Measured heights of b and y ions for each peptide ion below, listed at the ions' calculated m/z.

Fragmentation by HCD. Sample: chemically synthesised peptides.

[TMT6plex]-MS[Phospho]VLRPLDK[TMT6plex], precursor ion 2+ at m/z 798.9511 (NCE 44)
1069.693/0.04 y7 | 701.440/0.43 y4 |
604.387/0.04 y3 | 535.350/0.05 y7^2 |
491.303/0.17 y2 | 376.276/1.00 y1 |
361.211/0.23 b1

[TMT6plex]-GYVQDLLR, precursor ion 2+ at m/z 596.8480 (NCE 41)
906.504/0.07 y7 | 905.493/0.11 b6 |
792.409/1.00 b5 | 743.441/0.06 y6 |
677.382/0.14 b4 | 644.373/0.04 y5 |
549.323/0.34 b3 | 516.314/0.05 y4 |
450.255/0.39 b2 | 401.287/0.56 y3 |
288.203/0.08 y2 | 287.192/0.13 b1 |
175.119/0.70 y1

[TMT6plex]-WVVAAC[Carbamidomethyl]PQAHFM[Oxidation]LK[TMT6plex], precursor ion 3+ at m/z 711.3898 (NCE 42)
1212.640/0.06 b9 | 1141.603/0.07 b8 |
991.560/0.01 y6 | 920.523/0.02 y5 |
916.491/0.55 b6 | 783.464/0.08 y4 |
756.461/0.85 b5 | 748.887/0.01 b11^2 |
685.423/0.99 b4 | 675.353/0.04 b10^2 |
636.395/0.09 y3 | 614.386/0.87 b3 |
608.839/0.02 y8^2 | 560.313/0.01 y7^2 |
515.318/0.96 b2 | 496.283/0.01 y6^2 |
489.360/0.56 y2 | 460.765/0.07 y5^2 |
416.250/0.98 b1 | 376.276/1.00 y1

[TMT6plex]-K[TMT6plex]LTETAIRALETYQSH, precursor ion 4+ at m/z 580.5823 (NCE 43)
1102.687/0.01 b6 | 975.077/0.01 b13^2 |
930.602/0.01 b4 | 893.546/0.03 b12^2 |
843.022/0.05 b11^2 | 778.500/0.01 b10^2 |
693.073/0.02 b14^3 | 686.440/0.02 b8^2 |
650.387/0.02 b13^3 | 608.389/0.06 b7^2 |
596.033/0.07 b12^3 | 562.350/0.15 b11^3 |
551.847/0.16 b6^2 | 519.336/0.03 b10^3 |
516.329/0.10 b5^2 | 481.641/0.02 b9^3 |
465.805/0.08 b4^2 | 457.962/0.04 b8^3 |
401.284/0.06 b3^2 | 350.760/0.05 b2^2 |
294.218/0.08 b1^2 | 243.109/0.21 y2 |
156.077/1.00 y1

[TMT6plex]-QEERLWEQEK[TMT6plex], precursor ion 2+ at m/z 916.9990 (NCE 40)
1457.722/0.09 b9 | 1346.727/0.07 y8 |
1328.680/0.06 b8 | 1217.684/0.07 y7 |
1200.621/0.30 b7 | 1071.578/0.07 b6 |
1061.583/0.21 y6 | 948.499/0.24 y5 |
885.499/0.07 b5 | 772.415/0.43 b4 |
762.419/0.26 y4 | 738.388/0.22 y9^2 |
673.867/0.26 y8^2 | 664.843/0.08 b8^2 |
633.377/0.51 y3 | 616.314/0.48 b3 |
609.346/0.26 y7^2 | 600.814/0.09 b7^2 |
505.318/0.33 y2 | 487.271/0.63 b2 |
376.276/1.00 y1 | 358.229/0.85 b1

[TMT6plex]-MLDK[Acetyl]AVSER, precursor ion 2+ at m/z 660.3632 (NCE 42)
1016.565/0.05 b7 | 959.516/0.14 y8 |
929.533/0.07 b6 | 846.432/0.12 y7 |
830.464/0.47 b5 | 759.427/0.49 b4 |
731.405/1.00 y6 | 589.322/0.64 b3 |
561.299/0.18 y5 | 490.262/0.08 y4 |
474.295/0.14 b2 | 415.736/0.04 b5^2 |
391.194/0.13 y3 | 380.217/0.11 b4^2 |
361.211/0.44 b1 | 304.162/0.09 y2 |
175.119/0.96 y1